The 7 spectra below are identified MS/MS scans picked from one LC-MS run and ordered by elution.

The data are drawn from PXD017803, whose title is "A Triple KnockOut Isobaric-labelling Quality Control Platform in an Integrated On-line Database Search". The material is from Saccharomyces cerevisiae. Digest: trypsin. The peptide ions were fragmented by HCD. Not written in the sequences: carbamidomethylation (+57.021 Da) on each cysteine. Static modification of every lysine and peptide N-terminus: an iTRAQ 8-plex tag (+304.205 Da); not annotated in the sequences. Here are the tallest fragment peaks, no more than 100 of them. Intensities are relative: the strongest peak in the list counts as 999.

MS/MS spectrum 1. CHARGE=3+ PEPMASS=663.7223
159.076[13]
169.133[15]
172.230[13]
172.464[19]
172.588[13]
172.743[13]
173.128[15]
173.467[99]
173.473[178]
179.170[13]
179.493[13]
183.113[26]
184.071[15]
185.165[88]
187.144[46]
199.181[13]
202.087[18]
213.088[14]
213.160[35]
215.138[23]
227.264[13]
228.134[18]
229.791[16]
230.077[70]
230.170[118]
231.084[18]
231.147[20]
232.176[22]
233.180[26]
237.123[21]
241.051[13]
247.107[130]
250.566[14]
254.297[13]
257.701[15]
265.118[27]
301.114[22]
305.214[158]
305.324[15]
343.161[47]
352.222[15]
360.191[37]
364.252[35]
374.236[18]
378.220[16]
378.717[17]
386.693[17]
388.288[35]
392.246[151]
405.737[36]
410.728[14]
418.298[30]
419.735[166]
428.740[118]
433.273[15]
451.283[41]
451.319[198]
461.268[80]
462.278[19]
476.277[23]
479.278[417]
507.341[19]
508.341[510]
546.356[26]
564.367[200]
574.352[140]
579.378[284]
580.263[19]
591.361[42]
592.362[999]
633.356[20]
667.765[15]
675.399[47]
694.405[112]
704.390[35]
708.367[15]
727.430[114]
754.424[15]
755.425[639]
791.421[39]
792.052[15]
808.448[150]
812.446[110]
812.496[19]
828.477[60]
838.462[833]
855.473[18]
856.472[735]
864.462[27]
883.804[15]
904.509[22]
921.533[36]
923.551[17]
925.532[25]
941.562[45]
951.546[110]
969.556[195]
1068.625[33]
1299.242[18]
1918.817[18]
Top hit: SSLYTLVINDAGK
Match probability: 99%
Explained peaks: 185.17: int(LV-CO), 187.14: int(TL-CO), 202.09: int(ND-CO), 213.16: int(LV), 215.14: int(TL), 228.13: int(IN), 230.08: int(ND), 231.08: int(ND) 13C, 237.12: int(YT-CO), 247.11: int(YT-H2O), 265.12: int(YT), 301.11: int(NDA), 305.21: cleaved tag, 343.16: int(IND), 364.25: a1, 392.25: b1, 451.28: a2, 451.32: y1, 461.27: y6++, 479.28: b2, 508.34: y2, 564.37: a3, 574.35: b3-H2O, 579.38: y3, 592.36: b3, 694.41: y4, 727.43: a4, 755.43: b4, 791.42: y5-NH3, 808.45: y5, 828.48: a5, 838.46: b5-H2O, 856.47: b5, 904.51: y6-NH3, 921.53: y6, 941.56: a6, 951.55: b6-H2O, 969.56: b6, 1068.63: b7

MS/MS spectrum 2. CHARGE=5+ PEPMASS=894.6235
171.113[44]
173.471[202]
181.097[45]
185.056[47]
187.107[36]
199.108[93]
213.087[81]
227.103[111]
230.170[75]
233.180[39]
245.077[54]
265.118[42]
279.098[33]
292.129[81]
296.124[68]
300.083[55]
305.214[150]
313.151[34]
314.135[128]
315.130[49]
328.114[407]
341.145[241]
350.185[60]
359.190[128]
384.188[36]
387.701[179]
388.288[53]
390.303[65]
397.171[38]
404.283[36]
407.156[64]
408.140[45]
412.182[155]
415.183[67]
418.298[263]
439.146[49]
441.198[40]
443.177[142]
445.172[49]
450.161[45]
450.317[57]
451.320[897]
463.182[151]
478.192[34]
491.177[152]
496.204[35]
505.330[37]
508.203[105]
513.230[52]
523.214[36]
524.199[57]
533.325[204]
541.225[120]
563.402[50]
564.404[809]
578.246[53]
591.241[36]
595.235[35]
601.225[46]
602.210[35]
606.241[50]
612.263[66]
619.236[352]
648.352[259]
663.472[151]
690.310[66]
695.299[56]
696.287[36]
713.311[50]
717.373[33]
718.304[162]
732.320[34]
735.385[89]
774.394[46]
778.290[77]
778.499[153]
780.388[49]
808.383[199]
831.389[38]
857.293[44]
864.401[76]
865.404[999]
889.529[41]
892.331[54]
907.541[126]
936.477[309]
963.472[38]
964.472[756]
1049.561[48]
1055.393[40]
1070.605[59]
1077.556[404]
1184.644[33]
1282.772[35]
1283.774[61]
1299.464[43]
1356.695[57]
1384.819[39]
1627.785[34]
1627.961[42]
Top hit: IDDCGVLPDDYQVPENAEATPTDEYGDNYEDVLK at M+1
Match probability: 90%
Explained peaks: 171.11: int(TP-CO), 181.10: int(TP-H2O), 199.11: int(TP), 213.09: int(PD), 227.10: int(PE), 245.08: int(DE), 279.10: int(DY), 292.13: int(YQ), 296.12: int(PTD-H2O), 305.21: cleaved tag, 314.14: int(PTD), 315.13: int(ENA), 328.11: int(PDD), 341.15: int(PEN), 390.30: a1, 407.16: int(DYQ), 408.14: int(DEY), 412.18: int(PENA), 415.18: int(TPTD), 418.30: b1, 441.20: int(LPDD), 443.18: int(PTDE), 450.16: int(YGDN), 451.32: y1, 491.18: int(PDDY), 505.33: a2, 533.33: b2, 541.23: int(PENAE), 564.40: y2, 606.24: int(PTDEY), 612.26: int(PENAEA), 619.24: int(PDDYQ), 648.35: b3, 663.47: y3, 718.30: int(PDDYQV), 778.50: y4, 780.39: a4, 808.38: b4, 865.40: b5, 889.53: y5-H2O, 907.54: y5, 936.48: a6, 964.47: b6, 1049.56: a7, 1070.61: y6, 1077.56: b7, 1184.64: y7, 1356.70: y9

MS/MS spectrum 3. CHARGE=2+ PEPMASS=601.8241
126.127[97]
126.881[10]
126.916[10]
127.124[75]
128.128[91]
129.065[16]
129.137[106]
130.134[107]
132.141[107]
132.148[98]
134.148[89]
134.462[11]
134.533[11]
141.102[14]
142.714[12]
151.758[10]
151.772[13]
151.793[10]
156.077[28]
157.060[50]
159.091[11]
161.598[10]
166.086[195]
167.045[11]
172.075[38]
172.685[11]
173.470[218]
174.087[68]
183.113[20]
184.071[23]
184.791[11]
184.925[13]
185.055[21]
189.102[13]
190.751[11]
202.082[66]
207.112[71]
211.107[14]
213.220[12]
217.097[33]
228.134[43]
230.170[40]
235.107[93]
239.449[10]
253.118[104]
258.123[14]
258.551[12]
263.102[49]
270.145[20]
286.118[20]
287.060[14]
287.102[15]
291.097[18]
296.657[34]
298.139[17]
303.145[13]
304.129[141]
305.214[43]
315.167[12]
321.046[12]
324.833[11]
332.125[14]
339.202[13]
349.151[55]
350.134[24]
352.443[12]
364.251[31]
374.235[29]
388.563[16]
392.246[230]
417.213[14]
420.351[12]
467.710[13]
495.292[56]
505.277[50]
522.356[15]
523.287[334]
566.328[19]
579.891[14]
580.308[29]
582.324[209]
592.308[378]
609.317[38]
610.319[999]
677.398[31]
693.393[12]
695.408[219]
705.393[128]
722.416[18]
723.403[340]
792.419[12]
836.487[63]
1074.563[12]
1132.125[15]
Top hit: SMSILNSF
Match probability: 99%
Explained peaks: 166.09: y1, 174.09: int(NS-CO), 184.07: int(NS-H2O), 202.08: int(NS), 228.13: int(LN), 235.11: y2-H2O, 253.12: y2, 305.21: cleaved tag, 315.17: int(LNS), 349.15: y3-H2O, 350.13: y3-NH3, 364.25: a1, 392.25: b1, 495.29: a2, 505.28: b2-H2O, 523.29: b2, 582.32: a3, 592.31: b3-H2O, 610.32: b3, 695.41: a4, 705.39: b4-H2O, 723.40: b4, 836.49: b5

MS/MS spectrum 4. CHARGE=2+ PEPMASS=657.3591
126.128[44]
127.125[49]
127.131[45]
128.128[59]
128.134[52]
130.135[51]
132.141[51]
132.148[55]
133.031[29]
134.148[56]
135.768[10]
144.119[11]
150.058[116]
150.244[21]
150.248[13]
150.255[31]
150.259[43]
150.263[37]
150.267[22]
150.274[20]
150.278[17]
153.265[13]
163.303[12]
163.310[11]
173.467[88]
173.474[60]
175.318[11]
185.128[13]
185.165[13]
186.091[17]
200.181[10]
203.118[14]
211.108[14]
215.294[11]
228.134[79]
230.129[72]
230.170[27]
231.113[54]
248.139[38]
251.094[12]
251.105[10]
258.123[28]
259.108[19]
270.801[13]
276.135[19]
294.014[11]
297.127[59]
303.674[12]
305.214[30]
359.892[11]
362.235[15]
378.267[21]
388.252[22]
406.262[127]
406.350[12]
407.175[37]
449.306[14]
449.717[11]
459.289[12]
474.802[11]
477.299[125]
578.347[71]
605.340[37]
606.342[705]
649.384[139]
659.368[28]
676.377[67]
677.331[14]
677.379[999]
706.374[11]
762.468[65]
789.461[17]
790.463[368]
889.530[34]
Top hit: TAEAIVQFM
Match probability: 99%
Explained peaks: 150.06: y1, 185.13: int(AI), 228.13: int(VQ), 248.14: int(QF-CO), 276.14: int(QF), 297.13: y2, 305.21: cleaved tag, 378.27: a1, 406.26: b1, 407.18: y3-H2O, 449.31: a2, 459.29: b2-H2O, 477.30: b2, 578.35: a3, 606.34: b3, 649.38: a4, 659.37: b4-H2O, 677.38: b4, 762.47: a5, 790.46: b5, 889.53: b6

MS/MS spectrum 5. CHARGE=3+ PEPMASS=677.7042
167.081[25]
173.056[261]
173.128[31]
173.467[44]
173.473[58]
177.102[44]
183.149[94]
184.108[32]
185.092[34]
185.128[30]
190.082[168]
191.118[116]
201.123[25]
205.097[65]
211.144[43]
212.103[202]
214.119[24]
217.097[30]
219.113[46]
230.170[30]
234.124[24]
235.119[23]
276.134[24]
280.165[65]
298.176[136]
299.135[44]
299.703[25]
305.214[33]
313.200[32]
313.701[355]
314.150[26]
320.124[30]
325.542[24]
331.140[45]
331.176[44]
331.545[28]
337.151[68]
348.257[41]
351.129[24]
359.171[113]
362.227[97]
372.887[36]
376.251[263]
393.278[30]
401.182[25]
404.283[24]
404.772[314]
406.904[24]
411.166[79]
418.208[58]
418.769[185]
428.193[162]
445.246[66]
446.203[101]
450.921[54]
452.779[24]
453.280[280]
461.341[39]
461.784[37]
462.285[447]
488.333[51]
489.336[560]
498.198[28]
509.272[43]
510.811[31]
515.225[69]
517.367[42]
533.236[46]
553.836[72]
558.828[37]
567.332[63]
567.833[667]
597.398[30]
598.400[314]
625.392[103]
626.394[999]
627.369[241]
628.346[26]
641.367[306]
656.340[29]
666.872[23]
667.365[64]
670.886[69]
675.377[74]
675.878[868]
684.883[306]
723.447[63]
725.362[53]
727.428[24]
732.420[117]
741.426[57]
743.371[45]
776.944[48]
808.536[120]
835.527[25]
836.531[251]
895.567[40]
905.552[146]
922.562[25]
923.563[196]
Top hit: ALHPISPNFSIAAAFGN
Match probability: 99%
Explained peaks: 167.08: int(SP-H2O), 173.06: y2-NH3, 173.13: int(IS-CO), 177.10: int(FG-CO), 183.15: int(PI-CO), 184.11: int(PN-CO), 185.09: int(SP), 185.13: int(IA), 190.08: y2, 191.12: int(AF-CO), 201.12: int(IS), 205.10: int(FG), 211.14: int(PI), 212.10: int(PN), 214.12: int(AAA), 219.11: int(AF), 235.12: int(HP), 276.13: int(AFG), 280.17: int(PIS-H2O), 298.18: int(PIS), 299.14: int(SPN), 305.21: cleaved tag, 313.70: b3++, 320.12: y3-NH3, 337.15: y3, 348.26: a1, 359.17: int(PNF), 362.23: b4++, 376.25: b1, 418.77: b5++, 446.20: int(SPNF), 453.28: b6-H2O++, 461.34: a2, 462.29: b6++, 489.34: b2, 509.27: int(PISPN), 510.81: b7++, 533.24: y6-NH3, 558.83: b8-H2O++, 567.83: b8++, 598.40: a3, 626.39: b3, 641.37: b9++, 656.34: int(PISPNF), 675.88: b10-H2O++, 684.88: b10++, 723.45: b4, 732.42: b11-H2O++, 741.43: b11++, 776.94: b12++, 808.54: a5, 836.53: b5, 895.57: a6, 905.55: b6-H2O, 923.56: b6

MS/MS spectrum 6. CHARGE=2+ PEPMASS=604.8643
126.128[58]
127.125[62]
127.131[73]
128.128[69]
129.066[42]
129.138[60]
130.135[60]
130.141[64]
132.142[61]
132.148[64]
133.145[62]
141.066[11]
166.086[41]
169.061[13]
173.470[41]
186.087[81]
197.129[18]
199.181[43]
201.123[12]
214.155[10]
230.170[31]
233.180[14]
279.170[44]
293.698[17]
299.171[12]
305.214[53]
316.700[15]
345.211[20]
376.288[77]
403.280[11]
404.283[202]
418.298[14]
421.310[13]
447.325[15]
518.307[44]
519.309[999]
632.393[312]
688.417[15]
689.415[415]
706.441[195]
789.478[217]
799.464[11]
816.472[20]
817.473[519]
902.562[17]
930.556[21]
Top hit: VDIGQIIF
Match probability: 99%
Explained peaks: 166.09: y1, 186.09: int(GQ), 279.17: y2, 299.17: int(IGQ), 305.21: cleaved tag, 376.29: a1, 404.28: b1, 519.31: b2, 632.39: b3, 689.42: b4, 789.48: a5, 799.46: b5-H2O, 817.47: b5, 902.56: a6, 930.56: b6

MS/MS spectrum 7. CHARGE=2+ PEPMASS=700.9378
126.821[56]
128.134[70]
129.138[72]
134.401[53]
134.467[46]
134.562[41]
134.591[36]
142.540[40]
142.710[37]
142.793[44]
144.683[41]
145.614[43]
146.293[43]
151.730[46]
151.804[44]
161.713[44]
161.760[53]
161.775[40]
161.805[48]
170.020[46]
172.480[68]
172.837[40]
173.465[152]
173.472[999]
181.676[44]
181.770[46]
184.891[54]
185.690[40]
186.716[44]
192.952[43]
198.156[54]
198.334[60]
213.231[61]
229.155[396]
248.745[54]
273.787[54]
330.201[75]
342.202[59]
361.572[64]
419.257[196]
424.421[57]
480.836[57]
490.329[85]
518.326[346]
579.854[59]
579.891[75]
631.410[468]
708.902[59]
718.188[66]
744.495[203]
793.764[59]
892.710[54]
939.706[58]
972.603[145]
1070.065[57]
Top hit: NVLLLDVTPL
Match probability: 99%
Explained peaks: 229.16: y2, 330.20: y3, 342.20: int(LLD), 419.26: b1, 490.33: a2, 518.33: b2, 631.41: b3, 744.50: b4, 972.60: b6